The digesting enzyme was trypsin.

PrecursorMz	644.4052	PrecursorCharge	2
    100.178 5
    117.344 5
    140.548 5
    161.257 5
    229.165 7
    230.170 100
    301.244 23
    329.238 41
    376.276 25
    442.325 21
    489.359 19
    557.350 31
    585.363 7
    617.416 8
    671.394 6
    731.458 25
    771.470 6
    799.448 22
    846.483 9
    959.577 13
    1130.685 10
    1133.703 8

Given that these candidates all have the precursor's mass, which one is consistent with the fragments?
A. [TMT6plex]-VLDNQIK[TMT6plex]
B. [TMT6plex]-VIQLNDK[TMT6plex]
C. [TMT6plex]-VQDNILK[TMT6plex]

Pick A, [TMT6plex]-VLDNQIK[TMT6plex]. Matches among the b and y ions: 11 for A, 5 for B and 5 for C.

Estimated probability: 99%
Ions assigned:
230.170,tag ion
301.244,a1+
329.238,b1+
376.276,y1+
442.325,b2+
489.359,y2+
557.350,b3+
617.416,y3+
671.394,b4+
731.458,y4+
799.448,b5+
846.483,y5+
959.577,y6+